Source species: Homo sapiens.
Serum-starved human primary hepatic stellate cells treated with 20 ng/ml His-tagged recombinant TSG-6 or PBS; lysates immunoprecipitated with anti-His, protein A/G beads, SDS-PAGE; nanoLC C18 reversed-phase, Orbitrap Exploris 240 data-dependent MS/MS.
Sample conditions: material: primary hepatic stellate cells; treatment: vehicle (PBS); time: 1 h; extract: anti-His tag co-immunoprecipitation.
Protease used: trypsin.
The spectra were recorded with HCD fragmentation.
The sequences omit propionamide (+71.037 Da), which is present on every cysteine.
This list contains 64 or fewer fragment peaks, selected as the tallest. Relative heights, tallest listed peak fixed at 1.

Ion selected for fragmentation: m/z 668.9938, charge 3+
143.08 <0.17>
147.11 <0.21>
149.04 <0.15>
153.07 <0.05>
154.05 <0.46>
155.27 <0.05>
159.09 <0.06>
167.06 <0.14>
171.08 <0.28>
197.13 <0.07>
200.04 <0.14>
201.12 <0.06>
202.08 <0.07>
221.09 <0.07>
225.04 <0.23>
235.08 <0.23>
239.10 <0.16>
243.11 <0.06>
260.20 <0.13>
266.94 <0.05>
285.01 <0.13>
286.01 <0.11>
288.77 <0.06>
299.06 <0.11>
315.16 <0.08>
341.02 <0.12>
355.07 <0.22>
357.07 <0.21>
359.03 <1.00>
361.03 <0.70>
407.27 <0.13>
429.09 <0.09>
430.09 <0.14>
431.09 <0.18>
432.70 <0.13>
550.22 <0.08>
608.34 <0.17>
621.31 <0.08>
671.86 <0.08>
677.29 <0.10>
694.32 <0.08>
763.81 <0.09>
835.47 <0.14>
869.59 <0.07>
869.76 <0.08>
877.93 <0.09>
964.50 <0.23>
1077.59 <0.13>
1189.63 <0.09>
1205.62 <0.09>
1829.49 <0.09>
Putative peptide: SM(+15.99)QNWHQLENLSNFIK, 0.99
Modifications: oxidation on M2; Formula: C88H133N25O27S; Calculated monoisotopic mass: 2003.9523 Da; Mass error: +3.6 ppm; Matched intensity: 23%; Bonds covered: 9 of 15; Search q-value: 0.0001; Protein match: Calponin-2 (CNN2, Q99439); Organism: Homo sapiens
Annotated peaks: 171.08 -> b2-CH4SO | 235.08 -> b2 | 964.50 -> y8 | 147.11 -> y1 | 608.34 -> y5 | 835.47 -> y7 | 260.20 -> y2 | 407.27 -> y3 | 1077.59 -> y9 | 671.86 -> y11^2 | 159.09 -> Imm-W